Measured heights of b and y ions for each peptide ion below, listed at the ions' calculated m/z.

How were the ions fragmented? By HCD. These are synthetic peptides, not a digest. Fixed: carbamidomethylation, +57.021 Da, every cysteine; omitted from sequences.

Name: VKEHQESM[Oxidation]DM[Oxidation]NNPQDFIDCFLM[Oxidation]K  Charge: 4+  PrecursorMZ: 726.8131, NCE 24
- (147.113,88) "y1"
- (228.171,10) "b2"
- (294.148,106) "y2"
- (357.213,10) "b3"
- (357.669,32) "y5 2+"
- (376.190,27) "b6 2+"
- (407.232,54) "y3"
- (415.183,69) "y6 2+"
- (471.725,92) "y7 2+"
- (492.535,112) "b12 3+"
- (494.272,10) "b4"
- (524.885,128) "b13 3+"
- (545.259,55) "y8 2+"
- (550.737,14) "b9 2+"
- (554.301,63) "y4"
- (567.572,69) "b14 3+"
- (605.914,315) "b15 3+"
- (622.331,12) "b5"
- (624.255,28) "b10 2+"
- (654.937,39) "b16 3+"
- (681.277,79) "b11 2+"
- (714.331,156) "y5"
- (715.328,319) "y11 2+"
- (738.298,1000) "b12 2+"
- (751.373,22) "b6"
- (786.825,48) "b13 2+"
- (829.358,716) "y6"
- (829.371,716) "y13 2+"
- (850.854,94) "b14 2+"
- (908.367,399) "b15 2+"
- (942.442,280) "y7"
- (981.901,262) "b16 2+"
- (1038.443,25) "b17 2+"
- (1089.511,114) "y8"
- (1204.538,211) "y9"
- (1249.506,27) "b20 2+"
- (1306.049,11) "b21 2+"

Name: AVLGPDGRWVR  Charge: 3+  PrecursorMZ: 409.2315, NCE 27
- (171.113,116) "b2"
- (175.119,40) "y1"
- (274.187,3) "y2"
- (284.197,5) "b3"
- (308.688,3) "y4 2+"
- (337.198,164) "y5 2+"
- (341.218,3) "b4"
- (394.712,7) "y6 2+"
- (443.238,71) "y7 2+"
- (460.267,9) "y3"
- (471.749,353) "y8 2+"
- (528.291,1000) "y9 2+"
- (577.825,29) "y10 2+"
- (673.389,3) "y5"

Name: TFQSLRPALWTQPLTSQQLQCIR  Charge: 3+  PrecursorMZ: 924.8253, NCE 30
- (175.119,306) "y1"
- (249.123,178) "b2"
- (288.203,101) "y2"
- (377.182,76) "b3"
- (448.234,363) "y3"
- (451.248,18) "b8 2+"
- (473.250,14) "y7 2+"
- (507.790,72) "b9 2+"
- (516.766,13) "y8 2+"
- (567.290,36) "y9 2+"
- (576.292,397) "y4"
- (577.298,95) "b5"
- (600.830,169) "b10 2+"
- (623.832,16) "y10 2+"
- (651.354,140) "b11 2+"
- (672.359,633) "y11 2+"
- (689.376,343) "y5"
- (715.383,66) "b12 2+"
- (733.399,298) "b6"
- (736.388,15) "y12 2+"
- (763.909,37) "b13 2+"
- (817.435,295) "y6"
- (820.451,22) "b14 2+"
- (830.452,11) "b7"
- (870.975,14) "b15 2+"
- (901.489,77) "b8"
- (945.493,202) "y7"
- (1014.573,428) "b9"
- (1020.538,14) "y17 2+"
- (1032.526,413) "y8"
- (1042.550,21) "b18 2+"
- (1098.589,28) "y18 2+"
- (1099.092,39) "b19 2+"
- (1133.573,505) "y9"
- (1155.131,16) "y19 2+"
- (1198.647,54) "y20 2+"
- (1200.652,232) "b10"
- (1246.657,110) "y10"
- (1262.676,52) "y21 2+"
- (1301.700,181) "b11"
- (1343.710,1000) "y11"
- (1429.759,514) "b12"
- (1471.769,56) "y12"
- (1572.816,25) "y13"
- (1639.896,31) "b14"
- (1740.943,15) "b15"

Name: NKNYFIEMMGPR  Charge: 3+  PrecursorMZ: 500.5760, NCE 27
- (175.119,181) "y1"
- (230.620,58) "y4 2+"
- (272.172,134) "y2"
- (329.193,846) "y3"
- (334.164,116) "b5 2+"
- (460.234,832) "y4"
- (520.251,269) "b4"
- (591.274,802) "y5"
- (667.320,641) "b5"
- (693.339,897) "y11 2+"
- (720.317,1000) "y6"
- (780.404,220) "b6"
- (833.401,235) "y7"
- (909.446,197) "b7"
- (1040.487,69) "b8"

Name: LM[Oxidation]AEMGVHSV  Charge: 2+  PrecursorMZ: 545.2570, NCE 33
- (118.086,31) "y1"
- (205.118,124) "y2"
- (261.127,615) "b2"
- (332.164,185) "b3"
- (342.177,883) "y3"
- (441.246,59) "y4"
- (443.202,74) "b8 2+"
- (461.206,74) "b4"
- (486.717,18) "b9 2+"
- (488.715,92) "y9 2+"
- (498.267,282) "y5"
- (592.247,8) "b5"
- (629.308,415) "y6"
- (649.268,20) "b6"
- (748.337,32) "b7"
- (758.350,240) "y7"
- (829.387,1000) "y8"
- (885.396,22) "b8"
- (976.423,141) "y9"

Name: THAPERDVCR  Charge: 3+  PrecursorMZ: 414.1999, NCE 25
- (175.119,20) "y1"
- (239.114,260) "b2"
- (310.151,70) "b3"
- (346.677,10) "b6 2+"
- (353.177,43) "y5 2+"
- (434.218,21) "y3"
- (466.224,295) "y7 2+"
- (501.743,1000) "y8 2+"
- (570.272,41) "y9 2+"

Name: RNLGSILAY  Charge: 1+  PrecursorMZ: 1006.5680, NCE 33
- (253.118,80) "y2"
- (271.151,214) "b2"
- (384.235,166) "b3"
- (441.257,154) "b4"
- (528.289,277) "b5"
- (641.373,285) "b6"
- (754.457,369) "b7"
- (825.494,1000) "b8"